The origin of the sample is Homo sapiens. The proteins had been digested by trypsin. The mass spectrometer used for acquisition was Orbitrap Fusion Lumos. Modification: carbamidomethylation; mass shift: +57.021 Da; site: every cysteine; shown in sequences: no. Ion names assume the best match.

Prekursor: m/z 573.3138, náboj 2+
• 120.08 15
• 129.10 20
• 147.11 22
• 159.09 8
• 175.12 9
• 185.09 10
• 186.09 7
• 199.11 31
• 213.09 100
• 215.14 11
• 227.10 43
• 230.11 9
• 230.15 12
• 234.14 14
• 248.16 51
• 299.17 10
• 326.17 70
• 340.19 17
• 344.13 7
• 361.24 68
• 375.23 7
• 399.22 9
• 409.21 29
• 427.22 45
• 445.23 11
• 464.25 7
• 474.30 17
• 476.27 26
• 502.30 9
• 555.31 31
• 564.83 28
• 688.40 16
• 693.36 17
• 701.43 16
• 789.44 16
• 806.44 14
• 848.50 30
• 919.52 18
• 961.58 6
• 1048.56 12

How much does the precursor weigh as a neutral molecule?
The value is 1144.613 Da, the product of (m/z − 1.00728) and 2.

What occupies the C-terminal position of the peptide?
Lysine [K].

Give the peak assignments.
129.10 is y1-H2O | 147.11 is y1 | 199.11 is a2 | 227.10 is b2 | 234.14 is y2 | 340.19 is b3 | 464.25 is y4 | 693.36 is y6 | 806.44 is y7 | 919.52 is y8 | 1048.56 is y9

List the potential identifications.
PELLTQMVSK (0.99)

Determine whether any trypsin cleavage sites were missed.
No site was missed.